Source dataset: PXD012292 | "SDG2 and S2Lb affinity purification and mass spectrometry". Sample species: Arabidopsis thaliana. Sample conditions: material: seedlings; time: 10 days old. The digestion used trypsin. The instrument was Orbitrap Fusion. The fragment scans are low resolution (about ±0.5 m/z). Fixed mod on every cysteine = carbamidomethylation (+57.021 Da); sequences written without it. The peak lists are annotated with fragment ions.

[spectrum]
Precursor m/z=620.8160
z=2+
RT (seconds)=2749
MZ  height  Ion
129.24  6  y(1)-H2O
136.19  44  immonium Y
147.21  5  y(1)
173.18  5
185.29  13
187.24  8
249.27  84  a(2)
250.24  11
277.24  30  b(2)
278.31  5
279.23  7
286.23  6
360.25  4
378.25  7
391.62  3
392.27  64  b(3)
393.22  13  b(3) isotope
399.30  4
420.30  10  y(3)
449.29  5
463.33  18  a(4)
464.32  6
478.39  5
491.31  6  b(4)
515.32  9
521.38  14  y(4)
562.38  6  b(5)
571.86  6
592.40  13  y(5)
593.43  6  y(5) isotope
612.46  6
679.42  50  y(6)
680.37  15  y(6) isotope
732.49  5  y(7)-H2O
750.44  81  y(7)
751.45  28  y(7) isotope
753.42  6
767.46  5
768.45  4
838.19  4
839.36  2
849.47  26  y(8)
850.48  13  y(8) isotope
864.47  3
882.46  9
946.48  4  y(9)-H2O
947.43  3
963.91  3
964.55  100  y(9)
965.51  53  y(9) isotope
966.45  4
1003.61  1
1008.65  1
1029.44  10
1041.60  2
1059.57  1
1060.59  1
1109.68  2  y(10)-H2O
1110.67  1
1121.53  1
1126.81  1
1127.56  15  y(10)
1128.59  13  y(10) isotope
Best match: LYDVASATCLK [99%]
Modifications: only the fixed ones | Precursor error: +0.4 ppm | Backbone bonds with an ion: 9 of 10 | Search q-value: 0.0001 | Precursor neutral mass: 1239.617 Da